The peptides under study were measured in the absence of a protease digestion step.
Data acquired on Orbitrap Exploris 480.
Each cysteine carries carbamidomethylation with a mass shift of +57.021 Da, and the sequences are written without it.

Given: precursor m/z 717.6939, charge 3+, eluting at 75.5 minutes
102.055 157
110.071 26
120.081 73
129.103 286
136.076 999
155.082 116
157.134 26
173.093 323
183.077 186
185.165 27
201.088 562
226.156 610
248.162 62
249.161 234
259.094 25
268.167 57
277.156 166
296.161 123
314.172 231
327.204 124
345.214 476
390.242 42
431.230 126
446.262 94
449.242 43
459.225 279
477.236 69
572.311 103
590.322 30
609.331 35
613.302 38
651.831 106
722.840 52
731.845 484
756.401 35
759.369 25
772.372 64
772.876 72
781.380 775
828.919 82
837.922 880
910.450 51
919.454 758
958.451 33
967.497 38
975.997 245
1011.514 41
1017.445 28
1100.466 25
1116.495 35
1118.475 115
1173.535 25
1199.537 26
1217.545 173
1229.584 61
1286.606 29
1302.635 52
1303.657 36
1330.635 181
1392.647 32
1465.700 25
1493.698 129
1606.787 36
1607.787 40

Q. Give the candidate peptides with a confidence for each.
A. EALYLVCGERGFFYTPKT
Estimated probability: 99%

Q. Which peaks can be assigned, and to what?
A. y2 at 248.162 | y3 at 345.214 | y4 at 446.262 | y5 at 609.331 | y6 at 756.401 | y11(2+) at 651.831 | y12(2+) at 731.845 | y13(2+) at 781.380 | y14(2+) at 837.922 | y15(2+) at 919.454 | y15(3+) at 613.302 | y16(2+) at 975.997 | y17(2+) at 1011.514 | b2 at 201.088 | b3 at 314.172 | b4 at 477.236 | b5 at 590.322 | y3-H2O at 327.204 | y12-H2O(2+) at 722.840 | y13-H2O(2+) at 772.372 | y14-H2O(2+) at 828.919 | y15-H2O(2+) at 910.450 | b2-H2O at 183.077 | b3-H2O at 296.161 | b4-H2O at 459.225 | b5-H2O at 572.311 | a1 at 102.055 | a2 at 173.093 | a4 at 449.242 | int PK at 226.156 | int LY-CO at 249.161 | int LY at 277.156 | int LYL at 390.242 | imm(F) at 120.081 | imm(Y) at 136.076 | y13-H2O(2+)+i at 772.876